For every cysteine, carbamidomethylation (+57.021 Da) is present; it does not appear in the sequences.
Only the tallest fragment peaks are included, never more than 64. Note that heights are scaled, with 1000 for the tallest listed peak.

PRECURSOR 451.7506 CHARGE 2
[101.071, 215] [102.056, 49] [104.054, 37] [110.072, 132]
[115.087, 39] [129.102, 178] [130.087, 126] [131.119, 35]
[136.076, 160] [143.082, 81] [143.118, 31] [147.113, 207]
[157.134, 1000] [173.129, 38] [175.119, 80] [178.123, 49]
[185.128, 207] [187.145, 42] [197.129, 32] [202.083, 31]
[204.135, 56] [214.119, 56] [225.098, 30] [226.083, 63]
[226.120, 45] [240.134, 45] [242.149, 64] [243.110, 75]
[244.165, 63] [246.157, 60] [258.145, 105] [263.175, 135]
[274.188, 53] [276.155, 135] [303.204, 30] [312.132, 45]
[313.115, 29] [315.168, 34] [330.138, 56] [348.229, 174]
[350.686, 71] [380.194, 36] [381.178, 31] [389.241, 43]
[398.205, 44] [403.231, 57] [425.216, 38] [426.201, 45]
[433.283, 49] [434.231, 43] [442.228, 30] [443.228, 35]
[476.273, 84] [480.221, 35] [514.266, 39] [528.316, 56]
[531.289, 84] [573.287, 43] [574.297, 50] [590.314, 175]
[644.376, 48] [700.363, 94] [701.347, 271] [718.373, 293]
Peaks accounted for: 147.113 (y1) | 276.155 (y2) | 389.241 (y3) | 476.273 (y4) | 590.314 (y5) | 718.373 (y6) | 185.128 (b2) | 514.266 (b5) | 129.102 (y1-H2O) | 130.087 (y1-NH3) | 258.145 (y2-H2O) | 573.287 (y5-NH3) | 700.363 (y6-H2O) | 701.347 (y6-NH3) | 350.686 (y6-H2O^2) | 157.134 (a2) | 202.083 (internal NS) | 242.149 (internal LQ) | 243.110 (internal QN) | 312.132 (internal QNS-H2O) | 315.168 (internal NSI) | 330.138 (internal QNS) | 443.228 (internal LQNS) | 101.071 (immonium Q) | 102.056 (immonium E)
Candidate sequences:
#1 ALQNSIEK 0.99
Mods: none; Chemical formula: C38H67N11O14; Intensity explained: 62%; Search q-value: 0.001; Specificity: one end was not made by the enzyme; Stretches of unproven order: A1-L2

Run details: Proteins were digested with trypsin. MS2 spectra: HCD, acquired on Q Exactive HF.